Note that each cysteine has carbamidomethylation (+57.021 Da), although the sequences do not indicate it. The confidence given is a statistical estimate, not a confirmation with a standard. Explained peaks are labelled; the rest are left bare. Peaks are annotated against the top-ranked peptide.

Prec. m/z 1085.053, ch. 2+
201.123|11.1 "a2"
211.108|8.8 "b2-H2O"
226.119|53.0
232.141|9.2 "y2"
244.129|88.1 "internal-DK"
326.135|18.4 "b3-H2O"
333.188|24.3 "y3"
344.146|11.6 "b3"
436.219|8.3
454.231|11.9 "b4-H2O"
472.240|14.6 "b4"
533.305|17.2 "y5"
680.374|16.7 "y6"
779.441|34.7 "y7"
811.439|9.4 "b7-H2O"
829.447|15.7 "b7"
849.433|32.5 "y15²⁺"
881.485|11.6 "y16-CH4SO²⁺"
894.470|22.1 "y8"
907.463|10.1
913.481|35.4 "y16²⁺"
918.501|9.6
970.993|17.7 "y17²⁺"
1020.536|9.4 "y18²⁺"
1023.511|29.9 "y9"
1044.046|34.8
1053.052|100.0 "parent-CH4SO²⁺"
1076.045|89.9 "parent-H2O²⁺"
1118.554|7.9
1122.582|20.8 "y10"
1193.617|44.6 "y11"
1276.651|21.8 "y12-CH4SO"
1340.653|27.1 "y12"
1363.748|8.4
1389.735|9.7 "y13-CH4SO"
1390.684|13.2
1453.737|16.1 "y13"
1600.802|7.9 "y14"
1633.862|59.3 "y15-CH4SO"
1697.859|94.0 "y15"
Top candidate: EVDKPFLM(ox)AVEDVFSITGR
Assignment confidence: confident
Modifications: oxidation on M8; Calculated monoisotopic mass: 2168.0824 Da; Intensity explained: 87%; Cleavages seen: 16 of 18

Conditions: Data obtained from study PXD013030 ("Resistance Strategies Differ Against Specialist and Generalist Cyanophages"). Recorded for this sample: organism: Synechococcus; treatment: cyanophage infection. The proteins underwent trypsin digestion. Mass spectrometer: Q Exactive. Fragmentation method: HCD.